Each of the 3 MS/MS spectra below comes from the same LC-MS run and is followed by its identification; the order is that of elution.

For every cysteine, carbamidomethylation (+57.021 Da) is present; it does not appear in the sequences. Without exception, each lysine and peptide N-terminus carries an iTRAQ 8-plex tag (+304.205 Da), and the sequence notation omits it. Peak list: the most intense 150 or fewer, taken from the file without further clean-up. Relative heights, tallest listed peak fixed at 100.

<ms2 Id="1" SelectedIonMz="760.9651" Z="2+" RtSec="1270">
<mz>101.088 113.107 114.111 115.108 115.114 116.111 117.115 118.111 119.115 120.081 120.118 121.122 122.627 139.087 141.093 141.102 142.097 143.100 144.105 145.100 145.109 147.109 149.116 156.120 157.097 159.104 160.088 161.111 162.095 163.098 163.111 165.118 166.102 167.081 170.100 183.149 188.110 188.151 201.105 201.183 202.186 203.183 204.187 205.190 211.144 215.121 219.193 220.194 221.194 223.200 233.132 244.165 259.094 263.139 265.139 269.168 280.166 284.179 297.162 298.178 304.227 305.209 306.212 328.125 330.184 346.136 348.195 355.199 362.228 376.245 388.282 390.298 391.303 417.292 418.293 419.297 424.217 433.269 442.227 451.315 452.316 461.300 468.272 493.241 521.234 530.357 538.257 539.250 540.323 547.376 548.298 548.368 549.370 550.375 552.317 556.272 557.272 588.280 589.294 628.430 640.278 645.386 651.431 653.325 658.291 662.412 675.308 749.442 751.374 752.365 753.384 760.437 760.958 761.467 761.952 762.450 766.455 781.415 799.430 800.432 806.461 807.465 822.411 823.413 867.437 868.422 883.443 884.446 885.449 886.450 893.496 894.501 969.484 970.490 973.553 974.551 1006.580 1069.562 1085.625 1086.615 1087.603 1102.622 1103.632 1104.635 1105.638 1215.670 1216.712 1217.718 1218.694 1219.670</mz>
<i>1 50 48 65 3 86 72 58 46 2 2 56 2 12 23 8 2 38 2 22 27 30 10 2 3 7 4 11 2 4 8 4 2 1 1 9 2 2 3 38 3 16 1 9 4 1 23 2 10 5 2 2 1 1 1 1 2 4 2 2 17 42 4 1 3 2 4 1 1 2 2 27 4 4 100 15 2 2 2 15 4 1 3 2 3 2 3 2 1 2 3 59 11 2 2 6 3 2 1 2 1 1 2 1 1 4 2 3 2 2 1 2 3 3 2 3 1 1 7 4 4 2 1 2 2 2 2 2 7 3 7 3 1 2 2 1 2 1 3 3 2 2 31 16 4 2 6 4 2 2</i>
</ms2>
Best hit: IPLSGSNPK [0.99]
Precursor error: -1.8 ppm | Matched intensity: 63% | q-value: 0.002 | Protein's organism: Microcystis aeruginosa
Matched peaks: 451.32 is y1; 548.37 is y2; 662.41 is y3; 749.44 is y4; 806.46 is y5; 893.50 is y6; 1006.58 is y7; 1103.63 is y8; 552.32 is y8²⁺; 418.29 is b1; 628.43 is b3; 973.55 is b7; 530.36 is y2-H2O; 645.39 is y3-NH3; 1085.63 is y8-H2O; 1086.62 is y8-NH3; 390.30 is a1; 760.96 is parent²⁺; 346.14 is internal-SGSN; 442.23 is internal-PLSGS; 556.27 is internal-PLSGSN; 305.21 is cleaved tag; 113.11 is reporter ion; 114.11 is reporter ion; 115.11 is reporter ion; 115.11 is reporter ion; 116.11 is reporter ion; 117.12 is reporter ion; 118.11 is reporter ion; 119.12 is reporter ion; 120.12 is reporter ion; 121.12 is reporter ion; 306.21 is cleaved tag M+1; 391.30 is a1 M+1; 419.30 is b1 M+1; 452.32 is y1 M+1; 549.37 is y2 M+1; 550.38 is y2 M+2; 557.27 is internal-PLSGSN M+1; 807.47 is y5 M+1; 894.50 is y6 M+1; 974.55 is b7 M+1; 1104.64 is y8 M+1; 1105.64 is y8 M+2

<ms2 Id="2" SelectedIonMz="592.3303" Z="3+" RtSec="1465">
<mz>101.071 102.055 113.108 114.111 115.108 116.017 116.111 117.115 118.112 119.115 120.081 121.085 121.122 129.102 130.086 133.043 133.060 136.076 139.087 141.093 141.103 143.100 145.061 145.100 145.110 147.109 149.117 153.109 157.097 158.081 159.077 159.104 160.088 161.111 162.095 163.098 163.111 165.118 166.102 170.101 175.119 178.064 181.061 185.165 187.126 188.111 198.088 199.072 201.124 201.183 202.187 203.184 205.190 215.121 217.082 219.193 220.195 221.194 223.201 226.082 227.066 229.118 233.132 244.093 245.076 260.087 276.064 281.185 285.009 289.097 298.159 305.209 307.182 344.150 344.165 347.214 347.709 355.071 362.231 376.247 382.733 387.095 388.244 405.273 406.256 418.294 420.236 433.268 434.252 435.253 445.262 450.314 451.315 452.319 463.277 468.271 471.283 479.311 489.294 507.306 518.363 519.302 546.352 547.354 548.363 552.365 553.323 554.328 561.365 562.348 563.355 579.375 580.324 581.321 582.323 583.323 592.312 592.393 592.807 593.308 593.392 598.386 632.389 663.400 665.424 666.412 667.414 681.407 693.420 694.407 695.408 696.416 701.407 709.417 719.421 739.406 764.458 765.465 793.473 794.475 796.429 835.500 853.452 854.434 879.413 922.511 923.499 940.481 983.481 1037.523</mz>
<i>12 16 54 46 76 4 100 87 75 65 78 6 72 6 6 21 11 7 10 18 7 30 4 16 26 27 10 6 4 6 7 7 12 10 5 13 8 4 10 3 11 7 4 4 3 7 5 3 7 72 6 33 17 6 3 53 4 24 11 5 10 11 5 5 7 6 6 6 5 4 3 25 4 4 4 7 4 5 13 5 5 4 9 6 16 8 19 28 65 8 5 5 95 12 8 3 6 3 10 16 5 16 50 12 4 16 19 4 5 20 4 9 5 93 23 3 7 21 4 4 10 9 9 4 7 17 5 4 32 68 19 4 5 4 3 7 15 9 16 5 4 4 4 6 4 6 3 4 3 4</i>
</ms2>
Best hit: GALFAASGDETK [0.99]
Precursor error: -1.8 ppm | Matched intensity: 40% | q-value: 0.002 | Protein's organism: Microcystis aeruginosa
Matched peaks: 451.32 is y1; 552.37 is y2; 681.41 is y3; 796.43 is y4; 853.45 is y5; 940.48 is y6; 362.23 is b1; 433.27 is b2; 546.35 is b3; 693.42 is b4; 764.46 is b5; 835.50 is b6; 663.40 is y3-H2O; 405.27 is a2; 518.36 is a3; 665.42 is a4; 102.06 is E immonium; 305.21 is cleaved tag; 113.11 is reporter ion; 114.11 is reporter ion; 115.11 is reporter ion; 116.11 is reporter ion; 117.12 is reporter ion; 118.11 is reporter ion; 119.12 is reporter ion; 121.12 is reporter ion; 452.32 is y1 M+1; 547.35 is b3 M+1; 765.47 is b5 M+1

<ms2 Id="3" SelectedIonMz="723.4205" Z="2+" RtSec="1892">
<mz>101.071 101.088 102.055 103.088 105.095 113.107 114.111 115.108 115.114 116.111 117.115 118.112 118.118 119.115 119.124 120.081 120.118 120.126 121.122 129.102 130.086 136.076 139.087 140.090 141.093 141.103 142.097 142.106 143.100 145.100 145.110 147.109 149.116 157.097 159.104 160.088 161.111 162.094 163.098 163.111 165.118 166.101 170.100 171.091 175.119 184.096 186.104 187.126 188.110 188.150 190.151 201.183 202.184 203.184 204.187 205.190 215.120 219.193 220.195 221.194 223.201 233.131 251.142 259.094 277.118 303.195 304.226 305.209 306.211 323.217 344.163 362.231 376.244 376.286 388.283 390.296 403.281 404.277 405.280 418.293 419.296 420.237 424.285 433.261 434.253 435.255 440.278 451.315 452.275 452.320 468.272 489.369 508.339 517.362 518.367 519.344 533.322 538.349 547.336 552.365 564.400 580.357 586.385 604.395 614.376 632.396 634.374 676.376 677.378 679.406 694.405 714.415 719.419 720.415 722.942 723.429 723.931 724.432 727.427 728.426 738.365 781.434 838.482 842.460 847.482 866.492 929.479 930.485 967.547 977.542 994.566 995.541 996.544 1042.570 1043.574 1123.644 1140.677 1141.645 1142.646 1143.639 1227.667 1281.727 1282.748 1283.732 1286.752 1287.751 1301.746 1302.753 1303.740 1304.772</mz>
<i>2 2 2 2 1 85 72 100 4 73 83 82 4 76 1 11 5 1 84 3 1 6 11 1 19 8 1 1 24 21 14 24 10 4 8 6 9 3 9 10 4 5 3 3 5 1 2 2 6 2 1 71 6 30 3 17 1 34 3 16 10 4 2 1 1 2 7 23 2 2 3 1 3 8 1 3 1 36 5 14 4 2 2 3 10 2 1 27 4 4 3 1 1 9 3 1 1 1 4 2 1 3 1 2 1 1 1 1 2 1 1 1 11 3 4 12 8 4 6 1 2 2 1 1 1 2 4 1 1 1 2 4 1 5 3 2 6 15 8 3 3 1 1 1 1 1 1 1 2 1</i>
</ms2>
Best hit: VLSDFEK [0.90]
Precursor error: -8.5 ppm | Matched intensity: 59% | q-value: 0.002 | Protein's organism: Microcystis aeruginosa
Matched peaks: 451.32 is y1; 580.36 is y2; 727.43 is y3; 842.46 is y4; 929.48 is y5; 1042.57 is y6; 404.28 is b1; 517.36 is b2; 604.40 is b3; 719.42 is b4; 866.49 is b5; 995.54 is b6; 586.39 is b3-H2O; 376.29 is a1; 489.37 is a2; 714.42 is parent-H2O²⁺; 723.43 is parent²⁺; 102.06 is E immonium; 305.21 is cleaved tag; 113.11 is reporter ion; 114.11 is reporter ion; 115.11 is reporter ion; 115.11 is reporter ion; 116.11 is reporter ion; 117.12 is reporter ion; 118.11 is reporter ion; 118.12 is reporter ion; 119.12 is reporter ion; 120.12 is reporter ion; 121.12 is reporter ion; 306.21 is cleaved tag M+1; 405.28 is b1 M+1; 452.32 is y1 M+1; 518.37 is b2 M+1; 723.93 is parent²⁺ M+1; 724.43 is parent²⁺ M+2; 728.43 is y3 M+1; 930.49 is y5 M+1; 996.54 is b6 M+1; 1043.57 is y6 M+1

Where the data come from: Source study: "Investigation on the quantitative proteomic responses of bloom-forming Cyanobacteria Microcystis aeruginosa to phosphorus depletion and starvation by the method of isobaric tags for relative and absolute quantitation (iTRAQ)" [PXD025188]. Biological source: Microcystis aeruginosa. Experimental condition: strain: FACHB-905; material: cells; medium: BG-11 with varied phosphorus; time: 7 days; mixed conditions: phosphorus 5.4 mg/L (2 replicates), 0.054 mg/L (3 replicates), 0 mg/L (3 replicates); fraction: SCX fraction 7. Proteins were subjected to digestion with trypsin. MS instrument: Q Exactive HF | fragmentation: HCD.